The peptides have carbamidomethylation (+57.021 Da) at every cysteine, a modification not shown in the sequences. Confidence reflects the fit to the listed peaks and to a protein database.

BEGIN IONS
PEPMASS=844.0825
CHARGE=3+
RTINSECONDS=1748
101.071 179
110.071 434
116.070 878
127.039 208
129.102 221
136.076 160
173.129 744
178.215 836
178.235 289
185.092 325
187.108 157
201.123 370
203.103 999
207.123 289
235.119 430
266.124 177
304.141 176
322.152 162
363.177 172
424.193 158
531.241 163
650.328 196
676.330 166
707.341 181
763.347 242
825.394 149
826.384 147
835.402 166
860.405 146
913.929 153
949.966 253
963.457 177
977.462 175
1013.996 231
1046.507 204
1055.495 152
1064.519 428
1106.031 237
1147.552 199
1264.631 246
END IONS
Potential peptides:
#1 TVSPHQGQQTTVSPHQGQQTTVSP, very high, 99%
Modifications: none; Chemical formula: C105H168N34O39; Calculated monoisotopic mass: 2529.2208 Da; Error: +1.9 ppm; Intensity explained: 73%; Bonds covered: 12 of 23; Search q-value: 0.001; Order not fixed by the main ion series: T1-V2, S3-Q6, T11-V12, P14-Q18, T20-V22
What each peak is:
immonium Q	101.071
immonium H	110.071
y1	116.070
a2	173.129
y2-H2O	185.092
VS internal	187.108
b2	201.123
y2	203.103
PH-CO internal	207.123
PH internal	235.119
HQ internal	266.124
SPH-H2O internal	304.141
SPH internal	322.152
PHQ internal	363.177
b6	650.328
b13++	676.330
b7	707.341
b8	835.402
b18++	949.966
b9	963.457
b19++	1013.996
b10-H2O	1046.507
b20-H2O++	1055.495
b10	1064.519
b21-H2O++	1106.031
b11-H2O	1147.552
b12	1264.631

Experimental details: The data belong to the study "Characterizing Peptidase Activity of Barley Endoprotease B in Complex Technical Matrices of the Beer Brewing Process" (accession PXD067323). Species in the dataset: Hordeum vulgare subsp. vulgare and Komagataella phaffii. Barley, malt, wort and beer extracts buffer-exchanged (10 kDa), incubated with r-HvEPB or water (42 °C, 24 h), heat-inactivated; <10 kDa peptidome permeate collected, dried; LC-MS/MS on Orbitrap Fusion Lumos. Protease: none. Mass spectrometer Orbitrap Fusion Lumos, fragmentation HCD.